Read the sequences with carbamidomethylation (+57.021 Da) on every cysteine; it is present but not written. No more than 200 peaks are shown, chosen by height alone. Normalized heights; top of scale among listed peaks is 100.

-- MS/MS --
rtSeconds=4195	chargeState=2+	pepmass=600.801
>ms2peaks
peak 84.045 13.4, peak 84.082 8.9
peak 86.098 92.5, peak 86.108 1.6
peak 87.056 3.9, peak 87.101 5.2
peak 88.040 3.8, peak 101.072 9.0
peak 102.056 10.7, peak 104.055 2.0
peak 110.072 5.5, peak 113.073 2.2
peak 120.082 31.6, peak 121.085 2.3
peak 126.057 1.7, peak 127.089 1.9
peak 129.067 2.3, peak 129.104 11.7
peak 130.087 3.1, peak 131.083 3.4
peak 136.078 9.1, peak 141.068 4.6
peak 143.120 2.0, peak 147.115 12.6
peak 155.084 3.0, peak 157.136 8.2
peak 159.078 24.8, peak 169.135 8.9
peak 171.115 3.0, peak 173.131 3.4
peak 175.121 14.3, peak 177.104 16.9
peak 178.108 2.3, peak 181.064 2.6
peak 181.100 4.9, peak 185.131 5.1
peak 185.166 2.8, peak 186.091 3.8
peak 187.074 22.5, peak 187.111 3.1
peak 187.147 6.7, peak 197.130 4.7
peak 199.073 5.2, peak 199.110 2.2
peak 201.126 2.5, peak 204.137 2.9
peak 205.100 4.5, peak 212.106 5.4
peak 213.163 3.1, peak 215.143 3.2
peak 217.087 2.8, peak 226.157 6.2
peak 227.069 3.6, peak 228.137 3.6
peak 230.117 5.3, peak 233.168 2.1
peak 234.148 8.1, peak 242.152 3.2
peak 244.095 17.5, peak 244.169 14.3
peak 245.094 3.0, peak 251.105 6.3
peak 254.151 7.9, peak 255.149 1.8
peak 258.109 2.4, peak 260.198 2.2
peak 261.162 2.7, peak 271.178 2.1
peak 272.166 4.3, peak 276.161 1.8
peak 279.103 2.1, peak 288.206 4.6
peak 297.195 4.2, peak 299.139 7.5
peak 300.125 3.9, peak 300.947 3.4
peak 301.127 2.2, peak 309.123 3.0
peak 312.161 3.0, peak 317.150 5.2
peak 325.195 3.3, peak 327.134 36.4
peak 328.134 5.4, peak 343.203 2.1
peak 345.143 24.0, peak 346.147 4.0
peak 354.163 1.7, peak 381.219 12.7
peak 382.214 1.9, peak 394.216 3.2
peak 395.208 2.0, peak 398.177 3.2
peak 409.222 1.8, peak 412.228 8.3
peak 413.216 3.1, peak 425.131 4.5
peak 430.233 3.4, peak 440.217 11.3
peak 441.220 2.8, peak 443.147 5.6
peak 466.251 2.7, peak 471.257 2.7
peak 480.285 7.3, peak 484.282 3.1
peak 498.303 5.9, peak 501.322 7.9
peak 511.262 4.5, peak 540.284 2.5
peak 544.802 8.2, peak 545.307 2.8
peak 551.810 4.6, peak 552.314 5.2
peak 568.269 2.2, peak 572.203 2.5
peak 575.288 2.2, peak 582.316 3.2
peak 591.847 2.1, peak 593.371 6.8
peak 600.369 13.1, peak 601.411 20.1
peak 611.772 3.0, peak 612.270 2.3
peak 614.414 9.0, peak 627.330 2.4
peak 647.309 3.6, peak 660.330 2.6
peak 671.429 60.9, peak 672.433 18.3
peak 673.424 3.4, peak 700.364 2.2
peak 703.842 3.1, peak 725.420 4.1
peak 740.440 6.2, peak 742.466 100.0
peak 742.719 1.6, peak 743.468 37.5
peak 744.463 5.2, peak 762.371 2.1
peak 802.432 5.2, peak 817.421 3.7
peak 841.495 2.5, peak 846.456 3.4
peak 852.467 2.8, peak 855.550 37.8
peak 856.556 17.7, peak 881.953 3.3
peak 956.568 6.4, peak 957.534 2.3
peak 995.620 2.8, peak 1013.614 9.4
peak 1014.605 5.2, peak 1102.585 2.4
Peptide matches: {"EDDTFLVFSK": "90%"}
PTMs: none
Molecular formula: C55H81N11O19
Calculated mass: 1199.5710 Da
Matched intensity: 22%
Cleavages seen: 7 of 9
Protein: Neurolysin, mitochondrial (NLN, Q9BYT8)
Taxon: Homo sapiens
Peptide ends: one end was not made by the enzyme
Annotation: 147.115 (y1), 234.148 (y2), 381.219 (y3), 480.285 (y4), 593.371 (y5), 297.195 (y5^2), 740.440 (y6), 841.495 (y7), 129.104 (y1-H2O), 130.087 (y1-NH3), 227.069 (b2-H2O), 443.147 (b4-H2O), 102.056 (a1), 217.087 (a2), 84.045 (immonium E-H2O), 84.082 (immonium K-NH3), 86.098 (immonium L/I), 88.040 (immonium D), 120.082 (immonium F), 87.101 (immonium L/I+i), 121.085 (immonium F+i)

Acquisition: The biological material was derived from Homo sapiens. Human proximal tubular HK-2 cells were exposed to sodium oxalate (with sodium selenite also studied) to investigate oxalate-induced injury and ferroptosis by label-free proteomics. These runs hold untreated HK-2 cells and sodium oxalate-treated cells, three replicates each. Experimental condition: strain: HK-2; material: cells. The digest was prepared with trypsin. Run on Q Exactive, fragmented with HCD.